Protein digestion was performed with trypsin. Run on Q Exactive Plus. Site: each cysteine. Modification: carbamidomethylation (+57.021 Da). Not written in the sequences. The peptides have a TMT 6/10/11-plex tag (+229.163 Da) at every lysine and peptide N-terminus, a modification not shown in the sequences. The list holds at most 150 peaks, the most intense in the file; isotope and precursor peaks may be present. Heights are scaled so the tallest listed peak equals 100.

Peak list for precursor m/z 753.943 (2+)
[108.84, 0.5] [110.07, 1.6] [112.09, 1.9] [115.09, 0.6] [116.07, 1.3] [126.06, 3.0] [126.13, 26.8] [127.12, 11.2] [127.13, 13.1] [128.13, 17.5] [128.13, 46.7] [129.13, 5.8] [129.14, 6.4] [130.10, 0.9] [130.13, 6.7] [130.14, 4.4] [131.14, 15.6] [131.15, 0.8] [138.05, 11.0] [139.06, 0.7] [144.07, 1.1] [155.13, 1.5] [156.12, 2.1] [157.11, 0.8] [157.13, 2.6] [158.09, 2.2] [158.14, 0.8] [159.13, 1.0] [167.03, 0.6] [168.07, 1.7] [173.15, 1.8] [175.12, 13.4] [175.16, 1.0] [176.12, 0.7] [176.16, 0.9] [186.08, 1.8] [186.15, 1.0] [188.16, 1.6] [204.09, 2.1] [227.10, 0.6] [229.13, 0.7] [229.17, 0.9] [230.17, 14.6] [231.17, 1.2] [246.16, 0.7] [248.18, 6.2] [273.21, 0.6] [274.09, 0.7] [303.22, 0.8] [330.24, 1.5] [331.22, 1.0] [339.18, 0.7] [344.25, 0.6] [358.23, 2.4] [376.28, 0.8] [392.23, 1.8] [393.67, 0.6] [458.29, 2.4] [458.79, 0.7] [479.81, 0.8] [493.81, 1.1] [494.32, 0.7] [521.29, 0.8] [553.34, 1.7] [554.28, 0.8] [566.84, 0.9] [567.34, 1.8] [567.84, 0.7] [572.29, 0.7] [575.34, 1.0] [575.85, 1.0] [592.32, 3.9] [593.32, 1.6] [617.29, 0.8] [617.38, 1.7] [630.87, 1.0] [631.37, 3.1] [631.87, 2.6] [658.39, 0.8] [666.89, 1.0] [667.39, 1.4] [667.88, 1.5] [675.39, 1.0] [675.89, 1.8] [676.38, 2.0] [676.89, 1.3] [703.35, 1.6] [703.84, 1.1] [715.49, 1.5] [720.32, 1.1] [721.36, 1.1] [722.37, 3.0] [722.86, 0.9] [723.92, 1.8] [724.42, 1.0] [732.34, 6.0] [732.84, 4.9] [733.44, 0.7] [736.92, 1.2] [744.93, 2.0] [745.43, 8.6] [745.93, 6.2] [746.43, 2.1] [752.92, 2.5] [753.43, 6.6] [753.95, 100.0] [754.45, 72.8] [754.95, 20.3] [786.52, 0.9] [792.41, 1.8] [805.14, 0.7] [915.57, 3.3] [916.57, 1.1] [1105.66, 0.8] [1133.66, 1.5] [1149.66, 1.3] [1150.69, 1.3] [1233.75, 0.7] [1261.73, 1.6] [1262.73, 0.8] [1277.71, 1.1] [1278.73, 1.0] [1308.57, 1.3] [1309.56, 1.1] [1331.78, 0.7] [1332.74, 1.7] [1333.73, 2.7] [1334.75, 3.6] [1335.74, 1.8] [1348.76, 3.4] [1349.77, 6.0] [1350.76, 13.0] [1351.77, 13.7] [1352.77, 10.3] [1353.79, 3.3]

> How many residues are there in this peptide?
It contains 9 residues.

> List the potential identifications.
1) QKAEAFQAR	99%

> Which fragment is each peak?
112.09: Imm-R-NH3
126.13: reporter
127.12: reporter
127.13: reporter
128.13: reporter
128.13: reporter
129.13: reporter
129.14: reporter
130.13: reporter
130.14: reporter
131.14: reporter
131.15: reporter
157.11: y1-H2O
158.09: y1-NH3
175.12: y1
176.12: y1 M+1
229.13: y2-NH3
230.17: intact tag
231.17: intact tag M+1
246.16: y2
330.24: a1
358.23: b1
458.29: b4++
458.79: b4++ M+1
493.81: b5++
521.29: y4
567.34: b6++
567.84: b6++ M+1
575.34: y8++
592.32: y5
593.32: y5 M+1
631.37: b7++
631.87: b7++ M+1
666.89: b8++
667.39: b8++ M+1
703.35: y6-H2O
715.49: b2
721.36: y6
744.93: parent-H2O++
745.43: parent-NH3++
745.93: parent-NH3++ M+1
746.43: parent-NH3++ M+2
753.95: parent++
754.45: parent++ M+1
754.95: parent++ M+2
786.52: b3
792.41: y7
915.57: b4
916.57: b4 M+1
1133.66: b6
1149.66: y8
1261.73: b7
1262.73: b7 M+1
1332.74: b8
1333.73: b8 M+1

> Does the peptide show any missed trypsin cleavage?
1: after K2.